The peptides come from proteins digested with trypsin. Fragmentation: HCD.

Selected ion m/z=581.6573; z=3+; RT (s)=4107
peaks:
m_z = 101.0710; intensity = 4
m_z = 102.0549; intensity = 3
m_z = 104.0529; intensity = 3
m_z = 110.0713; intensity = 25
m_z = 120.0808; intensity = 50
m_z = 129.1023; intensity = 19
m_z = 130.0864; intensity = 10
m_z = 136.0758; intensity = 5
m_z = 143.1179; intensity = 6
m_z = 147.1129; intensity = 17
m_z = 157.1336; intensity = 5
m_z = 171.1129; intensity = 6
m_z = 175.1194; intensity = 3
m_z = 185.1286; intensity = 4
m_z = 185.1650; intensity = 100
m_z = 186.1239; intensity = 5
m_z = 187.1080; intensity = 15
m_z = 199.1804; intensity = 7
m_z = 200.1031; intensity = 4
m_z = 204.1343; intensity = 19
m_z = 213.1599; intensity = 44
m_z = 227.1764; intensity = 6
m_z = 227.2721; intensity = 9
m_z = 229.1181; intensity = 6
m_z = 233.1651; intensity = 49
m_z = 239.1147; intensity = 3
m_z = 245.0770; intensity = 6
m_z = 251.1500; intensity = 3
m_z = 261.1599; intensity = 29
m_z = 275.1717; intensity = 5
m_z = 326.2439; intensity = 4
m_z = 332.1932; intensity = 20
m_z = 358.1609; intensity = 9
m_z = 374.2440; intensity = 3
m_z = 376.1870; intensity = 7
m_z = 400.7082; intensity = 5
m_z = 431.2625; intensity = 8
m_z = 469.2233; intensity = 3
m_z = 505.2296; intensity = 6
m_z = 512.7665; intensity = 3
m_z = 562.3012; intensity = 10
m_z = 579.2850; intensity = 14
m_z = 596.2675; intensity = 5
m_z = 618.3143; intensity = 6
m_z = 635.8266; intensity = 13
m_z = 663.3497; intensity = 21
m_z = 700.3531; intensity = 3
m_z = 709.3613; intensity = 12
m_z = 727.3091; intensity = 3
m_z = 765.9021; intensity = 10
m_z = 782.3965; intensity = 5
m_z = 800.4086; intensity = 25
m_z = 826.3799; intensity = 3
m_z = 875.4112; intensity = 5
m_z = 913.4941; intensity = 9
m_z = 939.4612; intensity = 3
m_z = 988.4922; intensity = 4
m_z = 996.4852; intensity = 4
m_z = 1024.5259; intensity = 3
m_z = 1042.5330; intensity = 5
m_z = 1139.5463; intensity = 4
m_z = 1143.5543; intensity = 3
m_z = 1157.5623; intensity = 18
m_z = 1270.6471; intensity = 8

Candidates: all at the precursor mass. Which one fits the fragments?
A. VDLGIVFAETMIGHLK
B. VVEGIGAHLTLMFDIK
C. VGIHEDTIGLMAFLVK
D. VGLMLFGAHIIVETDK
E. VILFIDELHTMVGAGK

E (VILFIDELHTMVGAGK). Per candidate, the matched b and y ions number 1 for A, 1 for B, 1 for C, 1 for D and 19 for E.

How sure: secure
Identified fragments:
185.1650 a2
120.0808 immonium F
233.1651 int(LF-28)
213.1599 b2
261.1599 int(LF)
800.4086 y8
110.0713 immonium H
663.3497 y7
332.1932 y4
204.1343 y2
129.1023 y1-18
1157.5623 y11
147.1129 y1
187.1080 y2-17
579.2850 y11^2
635.8266 y12^2
709.3613 y13^2
130.0864 y1-17
562.3012 y6
765.9021 y14^2
913.4941 y9
358.1609 int(IDE)
1270.6471 y12
431.2625 y5
199.1804 int(IL-28)
376.1870 int(FID)
245.0770 int(DE)
505.2296 int(FIDE)
229.1181 int(ID)
227.1764 int(IL)
186.1239 y2-18
1042.5330 y10
782.3965 y8-18
400.7082 y8^2
275.1717 y3
326.2439 b3
1139.5463 y11-18
104.0529 immonium M
469.2233 int(HTMV)
102.0549 immonium E
1024.5259 y10-18
700.3531 y13-18^2
251.1500 int(LH)
239.1147 int(HT)
374.2440 int(ILF)
512.7665 y10-18^2